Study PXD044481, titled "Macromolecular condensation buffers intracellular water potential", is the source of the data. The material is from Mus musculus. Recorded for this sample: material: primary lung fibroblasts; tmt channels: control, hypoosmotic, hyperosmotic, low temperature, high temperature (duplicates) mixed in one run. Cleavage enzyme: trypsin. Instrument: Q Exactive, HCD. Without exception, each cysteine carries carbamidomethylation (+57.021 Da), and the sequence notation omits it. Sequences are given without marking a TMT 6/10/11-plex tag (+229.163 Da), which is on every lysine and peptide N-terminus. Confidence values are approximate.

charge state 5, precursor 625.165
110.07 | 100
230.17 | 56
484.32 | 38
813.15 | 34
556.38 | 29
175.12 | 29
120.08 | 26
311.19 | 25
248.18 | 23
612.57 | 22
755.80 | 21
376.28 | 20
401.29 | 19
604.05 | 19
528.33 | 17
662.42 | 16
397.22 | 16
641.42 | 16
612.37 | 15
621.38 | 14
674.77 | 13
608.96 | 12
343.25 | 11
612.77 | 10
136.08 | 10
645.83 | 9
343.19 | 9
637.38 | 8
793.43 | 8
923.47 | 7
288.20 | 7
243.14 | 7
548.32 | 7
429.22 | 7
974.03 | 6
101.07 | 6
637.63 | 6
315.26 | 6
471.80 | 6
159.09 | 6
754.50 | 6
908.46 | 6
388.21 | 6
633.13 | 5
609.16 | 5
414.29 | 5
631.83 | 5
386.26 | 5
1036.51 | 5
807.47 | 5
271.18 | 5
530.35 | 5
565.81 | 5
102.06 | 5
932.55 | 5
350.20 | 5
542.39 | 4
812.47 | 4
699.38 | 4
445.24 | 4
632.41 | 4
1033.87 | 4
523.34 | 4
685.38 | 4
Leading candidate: IANLLKPDKEIVQDGDHM[Oxidation]IIR 99%
Modified residues: oxidation on M18; Monoisotopic mass: 3120.7938 Da; Precursor neutral mass: 3120.789 Da
Fragment annotation:
m/z 101.07: imm. Q
m/z 102.06: imm. E
m/z 110.07: imm. H
m/z 175.12: y(1)
m/z 230.17: cleaved tag
m/z 271.18: y(2)-NH3
m/z 288.20: y(2)
m/z 311.19: y(5)-CH4SO++
m/z 315.26: a(1)
m/z 343.19: y(5)++
m/z 343.25: b(1)
m/z 397.22: y(7)-CH4SO++
m/z 401.29: y(3)
m/z 414.29: b(2)
m/z 429.22: y(7)++
m/z 484.32: y(4)-CH4SO
m/z 528.33: b(3)
m/z 548.32: y(4)
m/z 556.38: b(6)++
m/z 604.05: b(10)+++
m/z 612.37: precursor-CH4SO^5
m/z 612.57: precursor-CH4SO^5 isotope
m/z 612.77: precursor-CH4SO^5 2nd isotope
m/z 621.38: y(5)-CH4SO
m/z 641.42: b(4)
m/z 662.42: b(8)++
m/z 674.77: b(12)+++
m/z 685.38: y(5)
m/z 699.38: int. PDKE
m/z 754.50: b(5)
m/z 755.80: b(14)+++
m/z 793.43: y(7)-CH4SO
m/z 812.47: int. PDKEI
m/z 813.15: b(16)+++
m/z 908.46: y(8)-CH4SO
m/z 1036.51: y(9)-CH4SO